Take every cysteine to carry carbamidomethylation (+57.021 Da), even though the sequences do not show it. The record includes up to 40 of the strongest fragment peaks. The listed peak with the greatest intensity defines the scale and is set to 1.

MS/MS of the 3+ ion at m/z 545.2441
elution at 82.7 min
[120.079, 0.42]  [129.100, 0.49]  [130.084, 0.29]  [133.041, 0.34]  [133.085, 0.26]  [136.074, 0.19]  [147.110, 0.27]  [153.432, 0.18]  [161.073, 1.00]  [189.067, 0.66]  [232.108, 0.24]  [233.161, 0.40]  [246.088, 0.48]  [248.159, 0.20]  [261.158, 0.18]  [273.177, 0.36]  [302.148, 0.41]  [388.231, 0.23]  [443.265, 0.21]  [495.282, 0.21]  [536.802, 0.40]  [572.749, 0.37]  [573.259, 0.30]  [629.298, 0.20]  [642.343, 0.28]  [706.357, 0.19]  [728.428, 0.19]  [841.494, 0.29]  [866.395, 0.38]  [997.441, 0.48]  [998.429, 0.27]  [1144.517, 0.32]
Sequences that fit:
  GMGMIFMCNSETKK: 99%
PTMs: only the fixed ones
Elemental formula: C67H112N18O21S4
Mass error: -1.7 ppm
Intensity explained: 64%
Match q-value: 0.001
Precursor neutral mass: 1632.710 Da
Residues whose order the peaks leave open: G1-M2, N9-K13
Ion assignments:
| m/z | ion |
|---|---|
| 147.110 | y1 |
| 706.357 | y6 |
| 866.395 | y7 |
| 997.441 | y8 |
| 1144.517 | y9 |
| 572.749 | y9^2 |
| 629.298 | y10^2 |
| 189.067 | b2 |
| 246.088 | b3 |
| 129.100 | y1-H2O |
| 130.084 | y1-NH3 |
| 161.073 | a2 |
| 233.161 | int IF-CO |
| 261.158 | int IF |
| 302.148 | int GMI |
| 120.079 | imm(F) |
| 133.041 | imm(C(cam)) |

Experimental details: Experimental condition: organism: Nicotiana benthamiana. Enzymatic digestion was performed using trypsin. The peptide ions were fragmented by HCD; the mass spectrometer was Orbitrap Exploris 480.